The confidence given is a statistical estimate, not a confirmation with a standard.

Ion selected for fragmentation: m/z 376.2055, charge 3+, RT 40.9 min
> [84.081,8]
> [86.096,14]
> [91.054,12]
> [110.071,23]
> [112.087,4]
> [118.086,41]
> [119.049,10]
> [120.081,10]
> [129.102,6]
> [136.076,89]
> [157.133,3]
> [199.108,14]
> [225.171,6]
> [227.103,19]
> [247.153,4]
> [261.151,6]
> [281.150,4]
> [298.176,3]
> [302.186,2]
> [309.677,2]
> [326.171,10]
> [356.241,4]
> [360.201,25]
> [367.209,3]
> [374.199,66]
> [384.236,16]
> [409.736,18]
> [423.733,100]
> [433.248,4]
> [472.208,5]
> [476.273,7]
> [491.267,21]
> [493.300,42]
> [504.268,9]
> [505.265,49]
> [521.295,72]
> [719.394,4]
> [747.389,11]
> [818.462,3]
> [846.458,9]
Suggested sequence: RLNHPEVYV 0.99
Chemical formula: C51H79N15O14 | Matched intensity: 81% | Cleavages seen: 6 of 8 | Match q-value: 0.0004 | Protein match: Serine/threonine-protein kinase SMG1 (SMG1, Q96Q15) | Residues: 1829-1837
Fragment annotation:
> [84.081,8] = none
> [86.096,14] = imm(L/I)
> [91.054,12] = none
> [110.071,23] = imm(H)
> [112.087,4] = imm(R-NH3)
> [118.086,41] = y1
> [119.049,10] = none
> [120.081,10] = none
> [129.102,6] = none
> [136.076,89] = imm(Y)
> [157.133,3] = none
> [199.108,14] = int(PE-CO)
> [225.171,6] = none
> [227.103,19] = int(PE)
> [247.153,4] = none
> [261.151,6] = b4²⁺
> [281.150,4] = y2
> [298.176,3] = none
> [302.186,2] = none
> [309.677,2] = b5²⁺
> [326.171,10] = int(PEV)
> [356.241,4] = a3
> [360.201,25] = none
> [367.209,3] = b3-NH3
> [374.199,66] = b6²⁺
> [384.236,16] = b3
> [409.736,18] = none
> [423.733,100] = b7²⁺
> [433.248,4] = none
> [472.208,5] = none
> [476.273,7] = none
> [491.267,21] = none
> [493.300,42] = a4
> [504.268,9] = b4-NH3
> [505.265,49] = b8²⁺
> [521.295,72] = b4
> [719.394,4] = a6
> [747.389,11] = b6
> [818.462,3] = a7
> [846.458,9] = b7

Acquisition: The sample derives from Homo sapiens. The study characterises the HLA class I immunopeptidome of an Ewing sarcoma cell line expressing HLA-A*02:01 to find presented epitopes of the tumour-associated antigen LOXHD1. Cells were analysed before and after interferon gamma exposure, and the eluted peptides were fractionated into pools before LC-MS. Experimental condition: run type: fraction series; strain: SK-N-MC expressing HLA-A*02:01; material: cells; health: Ewing sarcoma; treatment: interferon gamma; dose: 100 IU/mL; time: 24 h; extract: HLA class I peptides (bb7.2 immunoprecipitation); fraction: 7. No protease was added before measurement. The instrument in this experiment was Orbitrap Fusion; ions were fragmented by HCD.